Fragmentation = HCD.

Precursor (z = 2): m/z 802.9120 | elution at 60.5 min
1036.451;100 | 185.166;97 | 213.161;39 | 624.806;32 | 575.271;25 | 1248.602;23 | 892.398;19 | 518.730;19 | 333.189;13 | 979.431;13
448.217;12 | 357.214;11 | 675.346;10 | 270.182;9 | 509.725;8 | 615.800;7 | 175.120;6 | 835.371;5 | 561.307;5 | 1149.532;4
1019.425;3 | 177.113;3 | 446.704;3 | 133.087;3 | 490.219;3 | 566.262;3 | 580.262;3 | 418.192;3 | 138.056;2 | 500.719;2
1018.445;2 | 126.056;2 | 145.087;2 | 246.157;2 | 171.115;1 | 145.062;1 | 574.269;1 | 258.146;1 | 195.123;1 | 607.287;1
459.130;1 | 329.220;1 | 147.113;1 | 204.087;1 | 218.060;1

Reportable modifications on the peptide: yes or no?
The answer is yes: carbamidomethylation on C9.

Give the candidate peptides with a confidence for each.
VTRVIGSGC[Carbamidomethyl]NLDSAR
Certainty: probable, 90%
Lower-ranked matches: none

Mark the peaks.
- 1036.45: y10
- 185.17: VI-28 internal
- 213.16: VI internal
- 624.81: y12^2+
- 575.27: y11^2+
- 1248.60: y12
- 892.40: y8
- 518.73: y10^2+
- 333.19: y3
- 979.43: y9
- 448.22: y4
- 357.21: VIGS internal
- 675.35: y6
- 270.18: VIG internal
- 509.73: y10-18^2+
- 615.80: y12-18^2+
- 175.12: y1
- 835.37: y7
- 561.31: y5
- 1149.53: y11
- 1019.43: y10-17
- 446.70: y8^2+
- 490.22: y9^2+
- 566.26: y11-18^2+
- 418.19: y7^2+
- 1018.45: y10-18
- 246.16: y2
- 171.12: IG internal
- 145.06: GS internal
- 258.15: IGS internal
- 218.06: GC[Carbamidomethyl] internal

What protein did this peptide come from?
L-lactate dehydrogenase C chain (LDHC, P07864), residues 155 to 169.

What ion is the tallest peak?
Assignment for m/z 1036.451: y10, i.e. the last 10 residues (GSGCNLDSAR), charge 1+.

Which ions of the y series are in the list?
y1, y2, y3, y4, y5, y6, y7, y8, y9, y10, y11 and y12.

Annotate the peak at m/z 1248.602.
The peak at m/z 1248.602 comes from y12, that is, the last 12 residues (VIGSGCNLDSAR), charge 1+.